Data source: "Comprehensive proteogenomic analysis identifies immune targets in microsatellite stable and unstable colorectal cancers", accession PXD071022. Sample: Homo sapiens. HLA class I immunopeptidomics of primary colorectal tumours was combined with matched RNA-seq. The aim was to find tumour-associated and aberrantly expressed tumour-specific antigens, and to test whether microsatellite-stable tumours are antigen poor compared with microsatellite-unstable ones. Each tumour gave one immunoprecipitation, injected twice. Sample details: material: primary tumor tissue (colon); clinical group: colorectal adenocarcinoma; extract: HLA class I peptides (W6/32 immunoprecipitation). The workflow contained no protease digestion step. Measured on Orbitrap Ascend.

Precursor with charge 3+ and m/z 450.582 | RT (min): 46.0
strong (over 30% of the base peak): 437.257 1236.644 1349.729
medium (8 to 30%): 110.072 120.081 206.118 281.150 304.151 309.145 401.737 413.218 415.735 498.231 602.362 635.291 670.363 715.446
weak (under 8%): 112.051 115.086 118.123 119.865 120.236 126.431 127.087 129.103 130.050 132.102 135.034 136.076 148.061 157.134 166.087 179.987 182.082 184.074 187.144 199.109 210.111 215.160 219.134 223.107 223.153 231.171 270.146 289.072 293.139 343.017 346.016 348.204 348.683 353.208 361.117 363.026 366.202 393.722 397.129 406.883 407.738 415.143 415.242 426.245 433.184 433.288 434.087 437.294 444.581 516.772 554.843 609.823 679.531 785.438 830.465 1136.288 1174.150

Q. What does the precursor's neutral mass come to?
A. 1348.724 Da, the result of (m/z minus 1.00728) times 3.

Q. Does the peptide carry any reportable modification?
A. None.

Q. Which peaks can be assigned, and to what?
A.
132.102  y1+
219.134  y2+
602.362  y5+
715.446  y6+
498.231  b4+
635.291  b5+
516.772  b8++
609.823  b10++
309.145  b5-H2O++
444.581  parent-H2O+++
1349.729  parent+
110.072  imm. H

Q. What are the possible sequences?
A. REPDHLQRVSL
ID confidence: 99%

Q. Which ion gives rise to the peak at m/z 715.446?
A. The ion y6+ gives the peak at m/z 715.446; it corresponds to the last 6 residues (LQRVSL), charge 1+.

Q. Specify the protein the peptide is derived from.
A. Histo-blood group ABO system transferase (ABO, P16442), residues 56 to 66.

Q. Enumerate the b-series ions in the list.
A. b4, b5, b8 and b10.

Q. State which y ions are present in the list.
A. y1, y2, y5 and y6.